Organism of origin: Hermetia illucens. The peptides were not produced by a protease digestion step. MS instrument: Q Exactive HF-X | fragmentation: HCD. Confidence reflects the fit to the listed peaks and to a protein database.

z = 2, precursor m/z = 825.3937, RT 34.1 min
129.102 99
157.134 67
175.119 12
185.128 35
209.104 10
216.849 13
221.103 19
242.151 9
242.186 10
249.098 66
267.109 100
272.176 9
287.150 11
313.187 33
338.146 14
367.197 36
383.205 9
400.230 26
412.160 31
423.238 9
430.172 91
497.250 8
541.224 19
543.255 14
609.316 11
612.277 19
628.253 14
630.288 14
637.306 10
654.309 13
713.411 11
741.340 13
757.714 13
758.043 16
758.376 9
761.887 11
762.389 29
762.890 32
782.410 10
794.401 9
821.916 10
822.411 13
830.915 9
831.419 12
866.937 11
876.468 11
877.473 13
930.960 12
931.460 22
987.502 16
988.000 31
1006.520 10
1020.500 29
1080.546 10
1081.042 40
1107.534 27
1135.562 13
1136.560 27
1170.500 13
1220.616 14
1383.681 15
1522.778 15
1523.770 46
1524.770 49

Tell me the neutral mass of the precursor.
Using (m/z − 1.00728) × 2, the mass is 1648.773 Da.

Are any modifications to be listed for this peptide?
The answer is no.

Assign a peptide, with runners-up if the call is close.
EHYISPEGGAEIKGY
Assignment confidence: firm

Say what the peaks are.
367.197 = y3 | 794.401 = y8 | 1020.500 = y10 | 1107.534 = y11 | 1220.616 = y12 | 1383.681 = y13 | 267.109 = b2 | 430.172 = b3 | 543.255 = b4 | 630.288 = b5 | 1170.500 = b11 | 249.098 = b2-H2O | 412.160 = b3-H2O | 612.277 = b5-H2O | 541.224 = internal PEGGAE

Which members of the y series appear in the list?
y3, y8, y10, y11, y12 and y13.

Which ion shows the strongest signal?
m/z 267.109 corresponds to b2, i.e. the first 2 residues (EH), charge 1+.

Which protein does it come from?
Pupal cuticle protein Edg-78E (HERILL_LOCUS13167, A0A7R8V2Y6), residues 61 to 75.